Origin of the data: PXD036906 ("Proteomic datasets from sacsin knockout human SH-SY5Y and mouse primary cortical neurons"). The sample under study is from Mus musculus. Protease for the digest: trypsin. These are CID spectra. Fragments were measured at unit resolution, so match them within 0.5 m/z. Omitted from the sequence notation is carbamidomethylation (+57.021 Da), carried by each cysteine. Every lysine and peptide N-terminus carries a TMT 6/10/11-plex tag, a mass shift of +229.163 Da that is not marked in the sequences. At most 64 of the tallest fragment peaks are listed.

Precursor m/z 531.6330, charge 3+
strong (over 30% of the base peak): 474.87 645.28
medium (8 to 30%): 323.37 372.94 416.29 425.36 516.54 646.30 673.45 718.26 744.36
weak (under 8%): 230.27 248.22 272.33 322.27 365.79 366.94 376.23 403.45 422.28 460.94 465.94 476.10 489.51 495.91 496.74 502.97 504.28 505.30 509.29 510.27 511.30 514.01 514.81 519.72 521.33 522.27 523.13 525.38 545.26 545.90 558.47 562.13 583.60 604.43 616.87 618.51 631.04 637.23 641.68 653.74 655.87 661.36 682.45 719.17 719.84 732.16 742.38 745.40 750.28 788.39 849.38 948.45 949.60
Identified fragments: 645.28 y5, 323.37 y5²⁺, 744.36 y6, 372.94 y6²⁺, 849.38 b7, 425.36 b7²⁺, 948.45 b8, 474.87 b8²⁺, 661.36 b11²⁺, 416.29 b7-H2O²⁺, 646.30 y5 isotope, 745.40 y6 isotope, 949.60 b8 isotope
Candidate: TASSSSVVPYLPR, 0.99
Theoretical neutral mass: 1591.8773 Da
Mass error: -0.1 ppm
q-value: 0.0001
Protein's organism: Mus musculus
Order not fixed by the main ion series: T1-V7, P9-L11, P12-R13